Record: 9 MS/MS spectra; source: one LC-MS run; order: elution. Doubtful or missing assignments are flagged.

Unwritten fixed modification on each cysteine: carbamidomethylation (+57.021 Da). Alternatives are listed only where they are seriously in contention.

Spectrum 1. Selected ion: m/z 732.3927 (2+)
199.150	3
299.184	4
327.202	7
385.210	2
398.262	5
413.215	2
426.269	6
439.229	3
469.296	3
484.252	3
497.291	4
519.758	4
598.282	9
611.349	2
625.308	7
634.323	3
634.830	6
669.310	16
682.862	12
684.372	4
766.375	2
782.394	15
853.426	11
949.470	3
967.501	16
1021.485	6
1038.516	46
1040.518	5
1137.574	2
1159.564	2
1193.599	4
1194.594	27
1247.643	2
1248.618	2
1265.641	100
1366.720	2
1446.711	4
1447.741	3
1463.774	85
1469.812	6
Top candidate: none found

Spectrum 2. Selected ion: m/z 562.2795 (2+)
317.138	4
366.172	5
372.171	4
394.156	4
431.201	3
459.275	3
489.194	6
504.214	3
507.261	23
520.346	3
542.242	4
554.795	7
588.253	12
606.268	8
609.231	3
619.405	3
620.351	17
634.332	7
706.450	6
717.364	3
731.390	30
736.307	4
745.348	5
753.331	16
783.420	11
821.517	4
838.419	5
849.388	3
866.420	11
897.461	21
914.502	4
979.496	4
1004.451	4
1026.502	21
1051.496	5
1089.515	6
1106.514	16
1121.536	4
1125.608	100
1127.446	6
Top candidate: unidentified

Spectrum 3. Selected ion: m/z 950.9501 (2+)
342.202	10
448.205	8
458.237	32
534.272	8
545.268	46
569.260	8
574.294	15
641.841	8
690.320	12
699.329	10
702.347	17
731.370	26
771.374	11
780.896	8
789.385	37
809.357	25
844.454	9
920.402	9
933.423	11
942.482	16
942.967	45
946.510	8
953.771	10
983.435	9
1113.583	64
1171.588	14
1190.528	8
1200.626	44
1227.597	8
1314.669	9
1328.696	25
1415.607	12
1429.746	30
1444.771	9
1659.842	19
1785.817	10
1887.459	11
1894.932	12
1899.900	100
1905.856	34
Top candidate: no reliable match

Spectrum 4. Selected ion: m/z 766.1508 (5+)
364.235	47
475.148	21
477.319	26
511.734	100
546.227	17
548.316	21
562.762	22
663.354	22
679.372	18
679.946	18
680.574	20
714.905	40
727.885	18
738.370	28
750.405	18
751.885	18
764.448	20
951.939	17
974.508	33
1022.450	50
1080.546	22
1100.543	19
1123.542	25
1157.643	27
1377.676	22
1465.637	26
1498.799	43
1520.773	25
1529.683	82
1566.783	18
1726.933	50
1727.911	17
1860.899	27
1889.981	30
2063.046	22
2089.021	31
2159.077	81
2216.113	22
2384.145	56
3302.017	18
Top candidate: SEDAGGAEGETPHMLLRPHVFM[Oxidation]PEVTPDM[Oxidation]DYLPR
Estimated probability: 40%
Alternatives: SEDAGGAEGETPHM[Oxidation]LLRPHVFMPEVTPDM[Oxidation]DYLPR (prob. 20%)
What each peak is for the first candidate:
364.235	47	n/a
475.148	21	n/a
477.319	26	n/a
511.734	100	y8^2
546.227	17	n/a
548.316	21	y4
562.762	22	n/a
663.354	22	y5
679.372	18	n/a
679.946	18	n/a
680.574	20	n/a
714.905	40	n/a
727.885	18	n/a
738.370	28	n/a
750.405	18	n/a
751.885	18	n/a
764.448	20	n/a
951.939	17	n/a
974.508	33	n/a
1022.450	50	y8
1080.546	22	n/a
1100.543	19	n/a
1123.542	25	n/a
1157.643	27	n/a
1377.676	22	n/a
1465.637	26	n/a
1498.799	43	n/a
1520.773	25	n/a
1529.683	82	n/a
1566.783	18	n/a
1726.933	50	n/a
1727.911	17	n/a
1860.899	27	n/a
1889.981	30	n/a
2063.046	22	n/a
2089.021	31	n/a
2159.077	81	n/a
2216.113	22	n/a
2384.145	56	n/a
3302.017	18	n/a

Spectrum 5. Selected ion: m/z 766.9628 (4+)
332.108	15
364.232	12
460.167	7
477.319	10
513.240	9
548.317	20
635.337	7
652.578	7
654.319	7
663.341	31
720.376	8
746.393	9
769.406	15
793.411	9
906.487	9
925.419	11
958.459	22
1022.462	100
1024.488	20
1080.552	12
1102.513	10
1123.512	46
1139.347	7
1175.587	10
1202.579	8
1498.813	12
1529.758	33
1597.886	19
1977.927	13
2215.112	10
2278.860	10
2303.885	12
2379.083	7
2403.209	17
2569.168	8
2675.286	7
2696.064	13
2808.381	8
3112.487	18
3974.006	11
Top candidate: unidentified

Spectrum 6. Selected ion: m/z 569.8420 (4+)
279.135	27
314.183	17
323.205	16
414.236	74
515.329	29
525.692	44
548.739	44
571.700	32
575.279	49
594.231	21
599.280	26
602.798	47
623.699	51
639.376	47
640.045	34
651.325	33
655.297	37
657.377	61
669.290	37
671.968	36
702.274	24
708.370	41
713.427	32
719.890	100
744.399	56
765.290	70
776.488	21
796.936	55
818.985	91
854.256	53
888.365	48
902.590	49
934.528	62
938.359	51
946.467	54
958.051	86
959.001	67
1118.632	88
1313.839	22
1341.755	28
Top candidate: not identified

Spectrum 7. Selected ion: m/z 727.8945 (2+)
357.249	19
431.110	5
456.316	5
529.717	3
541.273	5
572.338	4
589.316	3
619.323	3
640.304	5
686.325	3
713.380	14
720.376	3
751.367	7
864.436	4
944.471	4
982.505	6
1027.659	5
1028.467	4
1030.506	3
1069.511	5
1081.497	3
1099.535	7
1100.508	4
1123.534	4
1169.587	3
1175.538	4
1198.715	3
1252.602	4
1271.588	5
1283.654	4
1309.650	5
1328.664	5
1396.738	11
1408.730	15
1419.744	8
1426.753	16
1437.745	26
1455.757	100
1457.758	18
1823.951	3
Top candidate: not identified

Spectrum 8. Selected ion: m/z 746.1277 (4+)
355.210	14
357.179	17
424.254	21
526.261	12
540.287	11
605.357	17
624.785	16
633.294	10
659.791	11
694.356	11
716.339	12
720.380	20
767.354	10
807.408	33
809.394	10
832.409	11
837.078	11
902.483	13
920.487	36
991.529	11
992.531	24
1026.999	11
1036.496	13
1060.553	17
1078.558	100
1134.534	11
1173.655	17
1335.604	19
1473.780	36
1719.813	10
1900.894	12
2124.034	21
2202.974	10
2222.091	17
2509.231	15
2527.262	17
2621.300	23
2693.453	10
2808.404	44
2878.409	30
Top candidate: none found

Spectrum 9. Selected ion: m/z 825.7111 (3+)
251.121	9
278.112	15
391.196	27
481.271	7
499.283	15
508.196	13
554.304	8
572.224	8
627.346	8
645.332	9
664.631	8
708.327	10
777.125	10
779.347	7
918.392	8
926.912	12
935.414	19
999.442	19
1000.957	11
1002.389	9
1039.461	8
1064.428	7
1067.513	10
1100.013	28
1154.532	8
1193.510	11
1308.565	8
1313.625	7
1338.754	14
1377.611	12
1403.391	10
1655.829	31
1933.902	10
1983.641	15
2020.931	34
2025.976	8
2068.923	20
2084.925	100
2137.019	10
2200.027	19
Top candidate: NYISQYSEIAIQM[Oxidation]MMHM[Oxidation]QPK
Estimated probability: 35%
Alternatives: NYISQYSEIAIQM[Oxidation]MM[Oxidation]HMQPK (prob. 25%); NYISQYSEIAIQM[Oxidation]M[Oxidation]MHMQPK (prob. 25%)
What each peak is for the first candidate:
251.121	9	n/a
278.112	15	b2
391.196	27	b3
481.271	7	n/a
499.283	15	n/a
508.196	13	n/a
554.304	8	n/a
572.224	8	n/a
627.346	8	n/a
645.332	9	n/a
664.631	8	n/a
708.327	10	n/a
777.125	10	n/a
779.347	7	n/a
918.392	8	y7
926.912	12	y15-NH3^2
935.414	19	y15^2
999.442	19	y16^2
1000.957	11	n/a
1002.389	9	n/a
1039.461	8	n/a
1064.428	7	n/a
1067.513	10	n/a
1100.013	28	n/a
1154.532	8	n/a
1193.510	11	y9
1308.565	8	n/a
1313.625	7	n/a
1338.754	14	n/a
1377.611	12	y11
1403.391	10	n/a
1655.829	31	n/a
1933.902	10	n/a
1983.641	15	n/a
2020.931	34	y17-CH4SO
2025.976	8	n/a
2068.923	20	n/a
2084.925	100	y17
2137.019	10	n/a
2200.027	19	n/a

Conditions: The sample derives from Homo sapiens. The study asks which factors drive structural valve deterioration of bioprosthetic heart valves fixed with ethylene glycol diglycidyl ether (EGDE) instead of glutaraldehyde. Proteomes of EGDE-treated bioprosthetic valves explanted because of structural valve deterioration were compared with native aortic valves excised for calcific aortic valve disease. Digestion protease: trypsin. The peptides were measured on maXis.